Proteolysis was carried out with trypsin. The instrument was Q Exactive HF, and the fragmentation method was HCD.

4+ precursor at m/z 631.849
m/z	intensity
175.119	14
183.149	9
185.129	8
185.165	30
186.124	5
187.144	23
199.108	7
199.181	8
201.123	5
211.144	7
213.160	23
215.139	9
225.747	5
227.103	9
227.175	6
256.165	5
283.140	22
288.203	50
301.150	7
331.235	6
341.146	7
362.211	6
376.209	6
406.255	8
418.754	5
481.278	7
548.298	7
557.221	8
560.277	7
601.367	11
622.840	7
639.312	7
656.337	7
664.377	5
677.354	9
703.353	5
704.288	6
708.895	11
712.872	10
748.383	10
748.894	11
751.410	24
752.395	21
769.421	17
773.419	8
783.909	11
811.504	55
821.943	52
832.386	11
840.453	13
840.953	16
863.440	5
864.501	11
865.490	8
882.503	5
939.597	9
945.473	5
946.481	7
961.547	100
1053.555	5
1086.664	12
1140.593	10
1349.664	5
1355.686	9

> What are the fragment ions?
175.119 y1 +R; 288.203 y2 +L; 601.367 y5 +VVD; 811.504 y7 +PI; 406.255 y7(2+); 939.597 y8 +K; 1086.664 y9 +F; 708.895 y12(2+) +NSE; 773.419 y13(2+) +E; 821.943 y14(2+) +P; 548.298 y14(3+); 656.337 b6; 769.421 b7 +L; 882.503 b8 +L; 639.312 b6-17; 751.410 b7-18; 752.395 b7-17; 376.209 b7-18(2+); 864.501 b8-18; 961.547 b9-18; 481.278 b9-18(2+); 183.149 int. LP-28; 185.165 int. IV-28; 199.108 int. PE-28; 199.181 int. LL-28; 211.144 int. LP; 213.160 int. IV; 227.103 int. PE; 227.175 int. LL; 341.146 int. PEN; 557.221 int. PENSE; 704.288 int. PENSEF

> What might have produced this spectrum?
1. QGNKVELLPENSEFKPIVVDLR (high)

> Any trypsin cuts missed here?
1 left uncut: after K4.

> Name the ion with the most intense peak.
At m/z 961.547: b9-18, corresponding to the first 9 residues (QGNKVELLP), charge 1+ after loss of water.